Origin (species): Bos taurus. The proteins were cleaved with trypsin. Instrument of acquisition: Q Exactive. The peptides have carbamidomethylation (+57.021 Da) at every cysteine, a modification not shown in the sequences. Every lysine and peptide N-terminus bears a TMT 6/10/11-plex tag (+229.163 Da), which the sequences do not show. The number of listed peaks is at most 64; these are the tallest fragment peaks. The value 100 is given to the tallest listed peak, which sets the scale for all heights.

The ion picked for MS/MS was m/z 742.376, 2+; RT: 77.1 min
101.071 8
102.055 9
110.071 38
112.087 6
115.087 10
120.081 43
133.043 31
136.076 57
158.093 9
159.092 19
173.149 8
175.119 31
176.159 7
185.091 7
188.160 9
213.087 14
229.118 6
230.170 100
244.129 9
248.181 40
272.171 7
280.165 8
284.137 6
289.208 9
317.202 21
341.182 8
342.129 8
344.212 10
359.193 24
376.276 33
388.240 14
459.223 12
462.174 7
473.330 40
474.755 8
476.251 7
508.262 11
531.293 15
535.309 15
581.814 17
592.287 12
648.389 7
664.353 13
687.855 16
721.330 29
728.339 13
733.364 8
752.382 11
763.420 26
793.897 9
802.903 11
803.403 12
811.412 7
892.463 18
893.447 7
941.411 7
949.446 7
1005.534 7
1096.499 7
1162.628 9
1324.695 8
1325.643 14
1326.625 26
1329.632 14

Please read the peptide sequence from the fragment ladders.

The precursor appears at m/z 742.376 with charge 2+; its neutral mass is 1482.737 Da.

From a start of water plus a proton (19.018), the y ions read from the C-terminal end:
y1 175.119: +156.101 = R
y(n) 592.287: +417.168 = a stretch that the mass alone does not identify
y(n) 721.330: +129.043 = E
y(n) 949.446: +228.116 = a mass that would fit D + L/I, or E + V
Beyond the last y ion, up to the whole peptide (MH+): 534.30 = a stretch that the mass alone does not identify

b ions: N-terminus first, starting mass one proton (1.007):
b1 317.202: +316.195 = S with the terminal +229.16
b2 388.240: +71.038 = A
b3 535.309: +147.069 = F
b4 648.389: +113.080 = L/I
b5 763.420: +115.031 = D
b6 892.463: +129.043 = E

These steps get as far as SAFLDE<417.168>R, leaving the gaps open. L = Leu or Ile.

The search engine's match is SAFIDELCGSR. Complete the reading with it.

- LC[Carbamidomethyl]GS: calculated 417.168, observed 417.168
The peptide's calculated mass is 1482.734 Da.

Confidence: confident
Fragment ions:
- 230.170: whole tag
- 120.081: imm F
- 175.119: y1
- 133.043: imm C(cam)
- 721.330: y6
- 763.420: b5
- 317.202: b1
- 892.463: b6
- 535.309: b3
- 388.240: b2
- 592.287: y5
- 158.093: y1-NH3
- 289.208: a1
- 102.055: imm E
- 733.364: precursor-H2O++
- 648.389: b4
- 462.174: y4-NH3
- 949.446: y8
- 112.087: imm R-NH3